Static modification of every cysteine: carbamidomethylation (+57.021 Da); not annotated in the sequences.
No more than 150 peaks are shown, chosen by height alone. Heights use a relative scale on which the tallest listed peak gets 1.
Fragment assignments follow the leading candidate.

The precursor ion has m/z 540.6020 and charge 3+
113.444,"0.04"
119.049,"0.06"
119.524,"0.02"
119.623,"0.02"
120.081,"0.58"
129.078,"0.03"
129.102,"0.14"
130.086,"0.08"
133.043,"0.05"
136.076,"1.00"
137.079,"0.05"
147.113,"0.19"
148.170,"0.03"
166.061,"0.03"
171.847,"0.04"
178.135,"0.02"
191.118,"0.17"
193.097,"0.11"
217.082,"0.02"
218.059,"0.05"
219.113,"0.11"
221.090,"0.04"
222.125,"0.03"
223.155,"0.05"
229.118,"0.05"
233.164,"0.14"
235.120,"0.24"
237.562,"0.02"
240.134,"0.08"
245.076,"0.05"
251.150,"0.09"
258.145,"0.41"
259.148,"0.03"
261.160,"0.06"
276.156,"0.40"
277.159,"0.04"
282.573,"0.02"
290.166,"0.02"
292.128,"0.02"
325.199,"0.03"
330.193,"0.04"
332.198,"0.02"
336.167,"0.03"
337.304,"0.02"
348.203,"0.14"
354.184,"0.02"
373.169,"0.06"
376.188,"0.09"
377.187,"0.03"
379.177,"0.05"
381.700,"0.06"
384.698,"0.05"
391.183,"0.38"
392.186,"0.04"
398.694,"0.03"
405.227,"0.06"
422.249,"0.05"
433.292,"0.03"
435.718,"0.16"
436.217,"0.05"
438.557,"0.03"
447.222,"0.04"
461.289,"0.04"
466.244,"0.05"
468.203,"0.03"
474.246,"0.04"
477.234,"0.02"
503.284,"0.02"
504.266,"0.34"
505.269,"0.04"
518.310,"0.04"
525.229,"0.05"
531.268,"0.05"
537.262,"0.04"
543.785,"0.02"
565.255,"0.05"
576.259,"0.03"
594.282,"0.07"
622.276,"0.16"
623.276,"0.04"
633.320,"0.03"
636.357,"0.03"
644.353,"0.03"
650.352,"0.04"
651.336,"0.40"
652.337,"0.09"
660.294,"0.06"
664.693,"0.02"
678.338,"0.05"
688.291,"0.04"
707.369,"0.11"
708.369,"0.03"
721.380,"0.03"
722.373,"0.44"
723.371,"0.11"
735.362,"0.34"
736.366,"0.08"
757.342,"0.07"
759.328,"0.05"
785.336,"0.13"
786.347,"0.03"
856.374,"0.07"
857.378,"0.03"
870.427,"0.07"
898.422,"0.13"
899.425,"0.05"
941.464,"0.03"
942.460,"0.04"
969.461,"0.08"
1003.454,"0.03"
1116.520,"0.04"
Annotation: y1 at 147.113 | y2 at 276.156 | y3 at 391.183 | y4 at 504.266 | y5 at 651.336 | y6 at 722.373 | y8 at 942.460 | b3 at 348.203 | b4 at 461.289 | b5 at 518.310 | b6 at 678.338 | b7 at 735.362 | b8 at 898.422 | b9 at 969.461 | b10 at 1116.520 | y1-H2O at 129.102 | y1-NH3 at 130.086 | y2-H2O at 258.145 | y3-H2O at 373.169 | y5-H2O at 633.320 | b3-H2O at 330.193 | a4 at 433.292 | a7 at 707.369 | a8 at 870.427 | a9 at 941.464 | int AF-CO at 191.118 | int GY-CO at 193.097 | int N(deam)E-CO at 217.082 | int GC at 218.059 | int AF at 219.113 | int GY at 221.090 | int HL-CO at 223.155 | int IN(deam) at 229.118 | int FI-CO at 233.164 | int PH at 235.120 | int N(deam)E at 245.076 | int HL at 251.150 | int FI at 261.160 | int GYA at 292.128 | int AFI at 332.198 | int FIN(deam) at 376.188 | int PHLG at 405.227 | int AFIN(deam) at 447.222 | int HLGC at 468.203 | int PHLGC at 565.255 | int PHLGCG at 622.276 | F immonium at 120.081 | C(cam) immonium at 133.043 | Y immonium at 136.076 | Y immonium M+1 at 137.079 | y2-H2O M+1 at 259.148 | y2 M+1 at 277.159 | int FIN(deam) M+1 at 377.187 | y3 M+1 at 392.186 | y4 M+1 at 505.269 | int PHLGCG M+1 at 623.276 | y5 M+1 at 652.337 | a7 M+1 at 708.369 | y6 M+1 at 723.371 | b7 M+1 at 736.366 | b8 M+1 at 899.425
Possible peptides:
1. LPHLGCGYAFIN(deam)EK: 99%
Modifications: deamidation on N12; Precursor mass error: +1.7 ppm; Explained intensity: 79%; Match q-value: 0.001; Precursor neutral mass: 1618.784 Da; Order not fixed by the main ion series: L1-H3

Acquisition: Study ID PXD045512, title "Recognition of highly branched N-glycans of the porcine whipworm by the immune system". The sample analysed here came from Trichuris suis. Proteins were subjected to digestion with trypsin. Mass spectrometer used: Q Exactive.